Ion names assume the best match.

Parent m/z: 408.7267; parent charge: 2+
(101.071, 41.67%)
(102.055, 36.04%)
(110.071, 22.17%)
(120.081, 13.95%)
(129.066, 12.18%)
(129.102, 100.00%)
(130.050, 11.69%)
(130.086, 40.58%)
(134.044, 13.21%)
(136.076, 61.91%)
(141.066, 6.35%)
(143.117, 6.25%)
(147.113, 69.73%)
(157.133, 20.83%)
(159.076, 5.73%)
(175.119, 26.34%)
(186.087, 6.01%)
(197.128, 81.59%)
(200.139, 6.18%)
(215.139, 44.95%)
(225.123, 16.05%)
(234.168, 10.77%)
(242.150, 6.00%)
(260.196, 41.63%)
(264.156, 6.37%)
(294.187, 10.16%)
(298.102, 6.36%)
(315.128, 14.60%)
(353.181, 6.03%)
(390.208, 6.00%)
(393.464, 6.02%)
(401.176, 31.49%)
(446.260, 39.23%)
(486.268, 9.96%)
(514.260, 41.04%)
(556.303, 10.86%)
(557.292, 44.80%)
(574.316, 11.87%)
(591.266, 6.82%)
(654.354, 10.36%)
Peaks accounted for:
129.102 y1-H2O
147.113 y1
215.139 a2
557.292 y5-NH3
101.071 imm(Q)
260.196 y2
130.086 y1-NH3
446.260 y4
102.055 a1
225.123 b2-H2O
315.128 QGE internal
574.316 y5
556.303 y5-H2O
353.181 b3-H2O
Peptide: ELQGEIK
Estimated probability: 0.90
Elemental formula: C35H61N9O13; Calculated mass: 815.4389 Da; Precursor error: -0.0 ppm; Matched intensity: 54%; Protein: Bone marrow stromal cell antigen 2 (BST2, A0A0B8S0B3); Protein's organism: Sus scrofa; Neutral mass: 815.439 Da

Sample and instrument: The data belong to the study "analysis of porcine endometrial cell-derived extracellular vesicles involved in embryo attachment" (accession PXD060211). The sample derives from Sus scrofa domesticus. Sample conditions: strain: primary endometrial cells; material: extracellular vesicles from cell culture medium; medium: DMEM without fetal bovine serum. Protein digestion was performed with trypsin. Mass spectrometer used: Q Exactive.